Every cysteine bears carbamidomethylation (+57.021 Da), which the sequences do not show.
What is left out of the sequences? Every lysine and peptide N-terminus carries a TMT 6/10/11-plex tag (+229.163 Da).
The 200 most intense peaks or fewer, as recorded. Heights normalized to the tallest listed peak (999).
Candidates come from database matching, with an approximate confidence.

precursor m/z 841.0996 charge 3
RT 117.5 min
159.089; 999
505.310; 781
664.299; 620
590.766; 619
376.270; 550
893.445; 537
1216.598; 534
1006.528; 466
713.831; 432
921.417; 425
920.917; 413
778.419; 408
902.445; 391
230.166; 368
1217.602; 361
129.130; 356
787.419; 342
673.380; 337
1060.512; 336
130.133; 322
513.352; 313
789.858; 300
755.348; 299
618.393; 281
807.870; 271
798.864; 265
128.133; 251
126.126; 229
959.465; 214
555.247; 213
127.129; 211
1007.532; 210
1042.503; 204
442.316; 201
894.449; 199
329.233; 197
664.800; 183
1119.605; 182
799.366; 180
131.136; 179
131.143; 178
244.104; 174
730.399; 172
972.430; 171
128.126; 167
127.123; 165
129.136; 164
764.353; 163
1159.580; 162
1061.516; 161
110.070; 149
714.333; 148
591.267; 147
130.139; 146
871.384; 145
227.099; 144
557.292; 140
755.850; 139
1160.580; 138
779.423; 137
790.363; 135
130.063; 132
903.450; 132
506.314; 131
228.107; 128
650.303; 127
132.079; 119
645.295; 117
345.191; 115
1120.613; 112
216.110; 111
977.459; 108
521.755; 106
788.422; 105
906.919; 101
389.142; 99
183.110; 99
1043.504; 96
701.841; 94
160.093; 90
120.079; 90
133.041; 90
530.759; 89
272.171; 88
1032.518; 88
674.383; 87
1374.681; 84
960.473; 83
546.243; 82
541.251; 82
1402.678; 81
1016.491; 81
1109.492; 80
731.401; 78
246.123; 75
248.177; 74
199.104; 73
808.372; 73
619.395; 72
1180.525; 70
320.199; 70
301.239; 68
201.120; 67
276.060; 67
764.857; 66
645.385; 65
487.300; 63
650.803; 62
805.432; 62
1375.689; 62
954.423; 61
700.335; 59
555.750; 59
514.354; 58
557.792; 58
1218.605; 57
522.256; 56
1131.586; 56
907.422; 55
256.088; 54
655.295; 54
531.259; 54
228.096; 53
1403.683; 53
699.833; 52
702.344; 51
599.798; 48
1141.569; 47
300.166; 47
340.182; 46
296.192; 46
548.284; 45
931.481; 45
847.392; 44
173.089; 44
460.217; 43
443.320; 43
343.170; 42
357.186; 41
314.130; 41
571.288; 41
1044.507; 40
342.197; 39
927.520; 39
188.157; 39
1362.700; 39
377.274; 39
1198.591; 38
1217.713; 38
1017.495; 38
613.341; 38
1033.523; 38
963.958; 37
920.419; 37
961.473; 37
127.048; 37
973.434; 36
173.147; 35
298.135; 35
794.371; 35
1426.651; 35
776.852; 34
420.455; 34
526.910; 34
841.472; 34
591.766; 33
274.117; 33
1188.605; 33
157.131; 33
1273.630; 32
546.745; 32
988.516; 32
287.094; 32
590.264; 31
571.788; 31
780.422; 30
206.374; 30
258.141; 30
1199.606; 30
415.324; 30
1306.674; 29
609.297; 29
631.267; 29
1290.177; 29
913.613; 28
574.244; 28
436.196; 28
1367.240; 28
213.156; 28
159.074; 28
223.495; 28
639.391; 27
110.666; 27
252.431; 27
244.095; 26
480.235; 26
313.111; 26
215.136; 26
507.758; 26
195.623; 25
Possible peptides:
  VLACGGDGTVGWILDCIEK | 99%
Modified residues: only the fixed ones | Precursor error: -14.0 ppm
Peak assignments: 376.27 (y1), 505.31 (y2), 618.39 (y3), 778.42 (y4), 893.45 (y5), 1006.53 (y6), 1119.61 (y7), 1362.70 (y9), 329.23 (b1), 442.32 (b2), 513.35 (b3), 673.38 (b4), 730.40 (b5), 787.42 (b6), 902.45 (b7), 959.47 (b8), 1060.51 (b9), 1159.58 (b10), 1216.60 (b11), 1402.68 (b12), 487.30 (y2-H2O), 988.52 (y6-H2O), 1042.50 (b9-H2O), 1141.57 (b10-H2O), 1198.59 (b11-H2O), 301.24 (a1), 645.39 (a4), 1032.52 (a9), 1131.59 (a10), 1188.61 (a11), 1374.68 (a12), 159.07 (GT internal), 183.11 (TV-H2O internal), 201.12 (TV internal), 216.11 (GW-CO internal), 244.10 (GW internal), 246.12 (CI-CO internal), 258.14 (GTV internal), 272.17 (WI-CO internal), 274.12 (CI internal), 276.06 (DC internal), 287.09 (GGDG internal), 300.17 (WI internal), 342.20 (ILD internal), 343.17 (VGW internal), 357.19 (GWI internal), 389.14 (LDC internal), 133.04 (imm(C(cam))), 159.09 (imm(W)), 230.17 (tag ion), 126.13 (reporter), 127.12 (reporter), 127.13 (reporter), 128.13 (reporter), 128.13 (reporter), 129.13 (reporter), 129.14 (reporter), 130.13 (reporter), 130.14 (reporter), 131.14 (reporter), 131.14 (reporter), 160.09 (imm(W) iso1), 377.27 (y1 iso1), 443.32 (b2 iso1), 506.31 (y2 iso1), 514.35 (b3 iso1), 619.40 (y3 iso1), 674.38 (b4 iso1), 731.40 (b5 iso1), 779.42 (y4 iso1), 780.42 (y4 iso2), 788.42 (b6 iso1), 894.45 (y5 iso1), 903.45 (b7 iso1), 960.47 (b8 iso1), 961.47 (b8 iso2), 1007.53 (y6 iso1), 1033.52 (a9 iso1), 1043.50 (b9-H2O iso1), 1044.51 (b9-H2O iso2), 1061.52 (b9 iso1), 1120.61 (y7 iso1), 1160.58 (b10 iso1), 1217.60 (b11 iso1), 1218.61 (b11 iso2), 1375.69 (a12 iso1), 1403.68 (b12 iso1)

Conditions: The sample was prepared from Mus musculus. Recorded for this sample: run type: fraction series; material: striatum; mixed conditions: vehicle + L-dopa and sitagliptin + L-dopa; fraction: fraction 09. Digested with trypsin. Instrument used: Orbitrap Exploris 240. Fragmentation used: HCD.